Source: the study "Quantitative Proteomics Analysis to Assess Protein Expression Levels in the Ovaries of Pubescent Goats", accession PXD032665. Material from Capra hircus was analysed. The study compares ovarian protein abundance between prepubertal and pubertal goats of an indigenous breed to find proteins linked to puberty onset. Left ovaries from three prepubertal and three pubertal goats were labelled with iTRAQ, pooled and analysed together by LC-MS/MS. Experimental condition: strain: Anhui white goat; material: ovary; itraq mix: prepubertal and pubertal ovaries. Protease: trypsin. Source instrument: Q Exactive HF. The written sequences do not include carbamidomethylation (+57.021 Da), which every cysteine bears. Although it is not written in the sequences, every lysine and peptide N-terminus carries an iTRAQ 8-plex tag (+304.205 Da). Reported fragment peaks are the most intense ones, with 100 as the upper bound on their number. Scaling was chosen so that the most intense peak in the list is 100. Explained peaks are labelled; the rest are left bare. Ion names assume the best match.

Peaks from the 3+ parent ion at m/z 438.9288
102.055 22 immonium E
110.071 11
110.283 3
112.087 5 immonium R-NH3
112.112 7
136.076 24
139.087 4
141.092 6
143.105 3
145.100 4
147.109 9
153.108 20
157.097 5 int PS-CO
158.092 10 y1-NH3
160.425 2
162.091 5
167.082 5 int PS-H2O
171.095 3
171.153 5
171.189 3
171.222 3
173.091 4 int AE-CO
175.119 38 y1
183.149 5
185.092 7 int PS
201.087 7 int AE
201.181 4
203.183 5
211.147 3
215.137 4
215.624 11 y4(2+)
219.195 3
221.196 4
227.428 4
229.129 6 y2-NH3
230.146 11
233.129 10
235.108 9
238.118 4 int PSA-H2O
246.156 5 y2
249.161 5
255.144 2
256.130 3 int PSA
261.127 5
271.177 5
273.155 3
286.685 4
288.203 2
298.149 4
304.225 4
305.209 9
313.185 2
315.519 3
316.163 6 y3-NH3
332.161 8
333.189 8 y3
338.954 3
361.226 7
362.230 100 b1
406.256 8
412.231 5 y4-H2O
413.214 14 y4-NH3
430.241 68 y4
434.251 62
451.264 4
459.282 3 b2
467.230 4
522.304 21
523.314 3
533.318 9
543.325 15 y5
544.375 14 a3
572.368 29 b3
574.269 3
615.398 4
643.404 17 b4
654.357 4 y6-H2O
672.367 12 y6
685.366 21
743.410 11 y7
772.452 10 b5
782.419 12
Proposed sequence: GPLAELPSAR (firm)
Precursor mass error: +2.7 ppm
Share of listed intensity explained: 53%
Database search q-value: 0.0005
Observed mass: 1313.765 Da